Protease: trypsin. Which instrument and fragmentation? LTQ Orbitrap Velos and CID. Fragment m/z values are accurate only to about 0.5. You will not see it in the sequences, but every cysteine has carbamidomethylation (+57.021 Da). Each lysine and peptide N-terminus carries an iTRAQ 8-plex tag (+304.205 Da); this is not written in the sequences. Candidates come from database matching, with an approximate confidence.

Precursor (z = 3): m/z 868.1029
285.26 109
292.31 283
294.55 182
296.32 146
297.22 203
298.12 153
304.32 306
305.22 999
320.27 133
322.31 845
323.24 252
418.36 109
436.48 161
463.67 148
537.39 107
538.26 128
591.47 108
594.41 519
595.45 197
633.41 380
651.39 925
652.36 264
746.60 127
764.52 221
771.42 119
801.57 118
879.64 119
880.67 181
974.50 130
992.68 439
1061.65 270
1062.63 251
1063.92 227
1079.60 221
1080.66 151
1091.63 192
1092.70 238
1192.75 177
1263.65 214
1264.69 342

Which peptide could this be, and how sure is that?
STPEGSEVGDFLSLDLGGTNFR (99%)

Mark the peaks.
{"305.22": "y2-NH3", "651.39": "y6", "322.31": "y2", "594.41": "y5", "992.68": "y9 or b7", "633.41": "y6-H2O", "304.32": "y2-H2O", "1061.65": "y10-H2O", "652.36": "y6 isotope", "764.52": "y7", "1079.60": "y10", "1263.65": "b10", "595.45": "y5 isotope", "1091.63": "b8", "1192.75": "y11", "436.48": "y3", "1080.66": "y10 isotope", "746.60": "y7-H2O", "879.64": "y8", "418.36": "y3-H2O", "537.39": "y4"}

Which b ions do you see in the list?
b8 and b10.

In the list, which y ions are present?
y2, y3, y4, y5, y6, y7, y8, y10 and y11.

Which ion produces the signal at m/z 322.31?
You are looking at y2 at m/z 322.31, which corresponds to the last 2 residues (FR), charge 1+.

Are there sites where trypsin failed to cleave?
No site was missed.